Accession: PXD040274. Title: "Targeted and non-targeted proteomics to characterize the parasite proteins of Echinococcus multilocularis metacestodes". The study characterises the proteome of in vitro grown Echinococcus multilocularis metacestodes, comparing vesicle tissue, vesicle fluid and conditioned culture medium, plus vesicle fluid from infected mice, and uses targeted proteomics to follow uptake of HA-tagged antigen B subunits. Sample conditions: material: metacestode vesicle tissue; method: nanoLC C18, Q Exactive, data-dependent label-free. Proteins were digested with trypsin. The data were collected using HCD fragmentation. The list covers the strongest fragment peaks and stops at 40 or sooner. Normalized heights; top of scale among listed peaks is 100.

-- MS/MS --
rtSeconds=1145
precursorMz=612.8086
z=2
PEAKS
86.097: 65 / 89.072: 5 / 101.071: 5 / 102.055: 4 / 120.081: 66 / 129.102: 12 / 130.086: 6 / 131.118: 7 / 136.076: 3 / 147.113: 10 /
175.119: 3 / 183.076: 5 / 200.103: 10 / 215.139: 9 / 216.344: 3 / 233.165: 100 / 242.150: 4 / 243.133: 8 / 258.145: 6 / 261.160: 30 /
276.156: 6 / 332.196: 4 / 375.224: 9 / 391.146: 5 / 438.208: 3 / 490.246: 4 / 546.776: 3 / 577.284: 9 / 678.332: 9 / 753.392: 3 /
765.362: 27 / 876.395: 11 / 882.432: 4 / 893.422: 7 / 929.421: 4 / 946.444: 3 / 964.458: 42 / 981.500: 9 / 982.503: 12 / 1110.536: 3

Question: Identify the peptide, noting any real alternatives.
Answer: FIAQSTSDVEK
Match probability: 99%

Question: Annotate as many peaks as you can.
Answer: a2 = 233.17 | immonium F = 120.08 | immonium L/I = 86.10 | y9 = 964.46 | b2 = 261.16 | y7 = 765.36 | y1-H2O = 129.10 | y8-NH3 = 876.40 | int(AQ) = 200.10 | y1 = 147.11 | y3 = 375.22 | y6 = 678.33 | y5 = 577.28 | y8 = 893.42 | y2 = 276.16 | y2-H2O = 258.15 | y1-NH3 = 130.09 | immonium Q = 101.07 | int(STSD) = 391.15 | immonium E = 102.06 | b3 = 332.20 | y4 = 490.25 | y8-H2O++ = 438.21 | y9-H2O = 946.44
Looks chimeric with: IEVEYRGETK (2+, m/z 612.32): b2 = 243.13 | y6 = 753.39 | y7 = 882.43 | y8 = 981.50 | y9 = 1110.54